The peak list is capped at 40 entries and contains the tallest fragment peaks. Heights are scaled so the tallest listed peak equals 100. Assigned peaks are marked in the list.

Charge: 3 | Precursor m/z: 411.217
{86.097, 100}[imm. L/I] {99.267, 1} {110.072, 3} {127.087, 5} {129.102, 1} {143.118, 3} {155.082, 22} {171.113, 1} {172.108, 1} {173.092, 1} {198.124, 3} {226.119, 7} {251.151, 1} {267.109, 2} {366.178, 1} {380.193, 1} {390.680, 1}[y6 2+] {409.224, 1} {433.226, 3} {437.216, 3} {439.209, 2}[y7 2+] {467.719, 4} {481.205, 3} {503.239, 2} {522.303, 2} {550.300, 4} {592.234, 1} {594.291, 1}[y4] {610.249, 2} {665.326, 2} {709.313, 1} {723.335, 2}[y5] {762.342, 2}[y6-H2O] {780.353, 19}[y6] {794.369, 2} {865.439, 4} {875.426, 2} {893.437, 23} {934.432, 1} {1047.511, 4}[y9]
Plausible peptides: {"LAGLPGEYQQR": "high, 90%"}
Backbone bonds with an ion: 5 of 10; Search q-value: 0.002

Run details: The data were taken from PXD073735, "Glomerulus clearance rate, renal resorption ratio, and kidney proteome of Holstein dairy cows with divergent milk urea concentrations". Origin (species): Bos taurus. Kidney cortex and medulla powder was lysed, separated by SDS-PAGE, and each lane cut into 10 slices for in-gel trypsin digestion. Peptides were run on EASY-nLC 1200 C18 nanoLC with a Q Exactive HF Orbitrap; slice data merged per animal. Sample conditions: strain: German Holstein; material: kidney cortex and medulla; medium: total mixed ration, 15% crude protein. Digestion enzyme: trypsin. MS used: Q Exactive HF.